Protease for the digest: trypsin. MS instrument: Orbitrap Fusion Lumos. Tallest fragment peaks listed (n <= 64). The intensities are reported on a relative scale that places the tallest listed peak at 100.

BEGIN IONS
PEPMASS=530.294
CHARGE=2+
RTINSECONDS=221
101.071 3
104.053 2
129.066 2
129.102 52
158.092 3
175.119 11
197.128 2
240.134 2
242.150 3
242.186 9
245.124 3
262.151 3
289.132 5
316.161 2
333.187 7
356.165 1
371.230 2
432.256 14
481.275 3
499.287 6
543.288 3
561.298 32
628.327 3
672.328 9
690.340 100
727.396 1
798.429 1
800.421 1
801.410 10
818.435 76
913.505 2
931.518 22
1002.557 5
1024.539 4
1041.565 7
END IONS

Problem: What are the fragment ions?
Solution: 101.071 -> a(2) | 129.066 -> b(2) | 158.092 -> y(1)-NH3 | 175.119 -> y(1) | 242.150 -> b(3) | 242.186 -> internal-LK | 245.124 -> y(2)-NH3 | 262.151 -> y(2) | 316.161 -> y(3)-NH3 | 333.187 -> y(3) | 371.230 -> internal-LKE | 432.256 -> y(4) | 481.275 -> b(5)-H2O | 499.287 -> b(5) | 543.288 -> y(5)-H2O | 561.298 -> y(5) | 628.327 -> b(6) | 672.328 -> y(6)-H2O | 690.340 -> y(6) | 727.396 -> b(7) | 798.429 -> b(8) | 800.421 -> y(7)-H2O | 801.410 -> y(7)-NH3 | 818.435 -> y(7) | 913.505 -> y(8)-H2O | 931.518 -> y(8) | 1002.557 -> y(9)

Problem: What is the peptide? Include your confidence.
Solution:
- GALKEEVASR (0.99)